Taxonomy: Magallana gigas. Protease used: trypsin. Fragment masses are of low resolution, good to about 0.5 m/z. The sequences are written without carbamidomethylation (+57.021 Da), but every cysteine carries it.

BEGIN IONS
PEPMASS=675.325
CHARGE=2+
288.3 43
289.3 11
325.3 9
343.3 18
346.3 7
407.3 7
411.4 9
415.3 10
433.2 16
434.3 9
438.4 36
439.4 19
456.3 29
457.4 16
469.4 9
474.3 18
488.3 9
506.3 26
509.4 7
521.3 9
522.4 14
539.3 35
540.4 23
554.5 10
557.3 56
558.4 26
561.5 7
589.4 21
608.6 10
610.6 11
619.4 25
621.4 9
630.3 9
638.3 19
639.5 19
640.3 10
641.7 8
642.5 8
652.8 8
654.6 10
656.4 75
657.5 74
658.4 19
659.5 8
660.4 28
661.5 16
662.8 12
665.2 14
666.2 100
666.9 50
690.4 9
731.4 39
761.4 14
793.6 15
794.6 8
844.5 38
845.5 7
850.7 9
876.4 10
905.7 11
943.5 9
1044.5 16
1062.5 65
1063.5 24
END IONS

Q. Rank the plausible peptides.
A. DGYAVIAADGAGNR, 99%

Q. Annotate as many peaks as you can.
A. precursor-H2O(2+) at 666.2, y8 at 731.4, y9 at 844.5, y5-H2O at 456.3, y7 at 660.4, b5 at 506.3, b6 at 619.4, y6 at 589.4, y5 at 474.3, y7 M+1 at 661.5, b8 at 761.4, b9 at 876.4, b7 at 690.4, b5-H2O at 488.3, y10 at 943.5, y3 at 346.3, y9 M+1 at 845.5, b4 at 407.3

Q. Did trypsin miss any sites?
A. Missed sites: 0.

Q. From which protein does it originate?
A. Gephyrin (CGI_10017869, K1RIA0), residues 93 to 106; number of other genes with the same peptide: 1.

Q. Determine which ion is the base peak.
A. At m/z 666.2: precursor-H2O(2+), corresponding to the whole peptide after loss of water.

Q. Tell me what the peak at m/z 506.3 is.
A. m/z 506.3 corresponds to b5, i.e. the first 5 residues (DGYAV), charge 1+.